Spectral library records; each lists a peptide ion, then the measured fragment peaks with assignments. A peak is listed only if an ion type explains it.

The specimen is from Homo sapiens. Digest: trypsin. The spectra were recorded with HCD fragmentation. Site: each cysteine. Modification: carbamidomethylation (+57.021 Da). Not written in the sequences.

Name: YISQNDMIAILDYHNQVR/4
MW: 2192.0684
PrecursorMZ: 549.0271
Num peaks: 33
101.072 73 imm Q
104.054 303 imm M
110.072 458 imm H
136.076 999 imm Y
157.133 585 int(IA-CO)
175.119 123 y1
185.129 643 int(IA)
199.181 123 int(IL-CO)
201.125 89 int(IS)
216.098 290 int(SQ)
227.176 78 int(IL)
249.161 376 a2
277.154 137 b2
298.213 95 int(IAI)
327.177 106 y5 2+
361.118 75 int(NDM)
402.246 67 y3
408.709 264 y6 2+
445.165 428 int(SQND)
466.221 376 y7 2+
491.586 109 y12 3+
516.287 458 y4
522.764 804 y8 2+
579.306 314 y9 2+
606.290 91 b5
614.826 518 y10 2+
653.351 400 y5
671.370 74 y11 2+
671.867 117 y11 2+ isotope
721.312 122 b6
816.410 337 y6
931.445 419 y7
1044.526 379 y8
Chance of being right: 0.99

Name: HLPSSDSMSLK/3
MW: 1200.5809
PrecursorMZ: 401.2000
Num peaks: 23
104.054 80 imm M
110.072 559 imm H
129.103 247 y1-H2O
130.087 205 y1-NH3
147.113 458 y1
173.129 61 int(SL-CO)
175.072 68 int(SS)
191.085 58 int(SM-CO)
201.125 49 int(SL)
219.080 56 int(SM)
223.156 541 a2
251.151 999 b2
260.198 202 y2
306.112 59 int(SMS)
347.229 436 y3
417.225 254 b4-H2O
435.235 61 b4
478.271 244 y4
547.294 53 y5-H2O
565.303 347 y5
680.329 220 y6
749.351 51 y7-H2O
767.362 50 y7
Chance of being right: 0.90